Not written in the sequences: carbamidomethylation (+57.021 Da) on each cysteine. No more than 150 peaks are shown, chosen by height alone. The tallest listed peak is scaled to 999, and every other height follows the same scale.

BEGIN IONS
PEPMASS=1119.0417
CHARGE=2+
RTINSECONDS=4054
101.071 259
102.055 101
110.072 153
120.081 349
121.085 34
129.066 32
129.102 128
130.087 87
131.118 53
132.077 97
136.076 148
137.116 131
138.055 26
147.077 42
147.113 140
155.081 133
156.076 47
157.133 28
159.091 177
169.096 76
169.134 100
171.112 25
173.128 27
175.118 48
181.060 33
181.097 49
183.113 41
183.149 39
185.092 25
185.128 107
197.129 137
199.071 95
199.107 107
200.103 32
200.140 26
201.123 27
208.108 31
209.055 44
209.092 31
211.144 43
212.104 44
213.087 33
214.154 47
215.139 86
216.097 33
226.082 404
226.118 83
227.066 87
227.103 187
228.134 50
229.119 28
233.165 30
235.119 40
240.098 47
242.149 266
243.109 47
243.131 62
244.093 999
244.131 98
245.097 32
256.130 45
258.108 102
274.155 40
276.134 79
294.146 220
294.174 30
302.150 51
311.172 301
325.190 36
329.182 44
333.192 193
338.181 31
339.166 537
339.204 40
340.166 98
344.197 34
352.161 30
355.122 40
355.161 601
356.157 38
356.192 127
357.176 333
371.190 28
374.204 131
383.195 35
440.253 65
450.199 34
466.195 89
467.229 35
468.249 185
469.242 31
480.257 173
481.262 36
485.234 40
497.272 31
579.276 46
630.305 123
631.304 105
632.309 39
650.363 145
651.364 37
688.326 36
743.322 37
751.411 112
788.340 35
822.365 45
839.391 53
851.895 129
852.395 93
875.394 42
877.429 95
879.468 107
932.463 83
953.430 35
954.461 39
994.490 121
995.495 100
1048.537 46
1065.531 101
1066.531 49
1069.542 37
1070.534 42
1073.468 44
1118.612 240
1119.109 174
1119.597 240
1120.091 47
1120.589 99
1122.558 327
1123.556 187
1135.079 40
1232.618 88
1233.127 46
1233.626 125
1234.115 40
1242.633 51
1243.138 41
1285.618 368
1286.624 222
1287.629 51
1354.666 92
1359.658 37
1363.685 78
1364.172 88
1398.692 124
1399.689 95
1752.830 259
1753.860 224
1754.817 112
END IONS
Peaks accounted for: immonium Q (101.071); a1 (102.055); immonium F (120.081); immonium F 13C (121.085); internal GA (129.066); y1-18 (129.102); y1-17 (130.087); immonium Y (136.076); y1 (147.113); immonium W (159.091); internal GL (171.112); internal PE-28 (199.107); internal NL-28 (200.140); internal PE-18 (209.092); internal LQ-28 (214.154); a2 (216.097); b2-18 (226.082); internal QP (226.118); b2-17 (227.066); internal PE (227.103); internal NL (228.134); internal EQ-18 (240.098); internal LQ (242.149); b2 (244.093); b2 13C (245.097); internal EQ (258.108); a3 (329.182); y2 (333.192); b3-18 (339.166); internal LQP (339.204); b3-18 13C (340.166); internal QPE (355.161); internal NLQ (356.192); b3 (357.176); internal EQI (371.190); b4-18 (467.229); y3 (480.257); y3 13C (481.262); b4 (485.234); internal PEQIY (631.304); internal PEQIY 13C (632.309); y5 (650.363); y5 13C (651.364); internal PEQIYG (688.326); y6 (751.411); b7-17 (822.365); b7 (839.391); y7 (879.468); y8 (994.490); y8 13C (995.495); y9 (1065.531); y9 13C (1066.531); y10 (1122.558); y10 13C (1123.556); y11 (1285.618); y11 13C (1286.624); y11 13C2 (1287.629); y12 (1398.692); y12 13C (1399.689); y15 (1752.830)
Best candidate: ENLQPEQIYGADQTGLFWK [high, 99%]
Chemical formula: C102H149N25O32
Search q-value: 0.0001
Protein: Tigger transposable element-derived protein 2 (TIGD2, Q4W5G0)
Protein positions: 166-184
Precursor neutral mass: 2236.069 Da

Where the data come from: Species: Homo sapiens. The sample: strain: HEK293T; material: nuclear extract pull-down; extract: mononucleosome pull-down, in-gel digest; bait: H2AK119ub1 mononucleosome and unmodified H2A mononucleosome mixed. Proteolysis was carried out with trypsin. The instrument was Q Exactive, and the fragmentation method was HCD.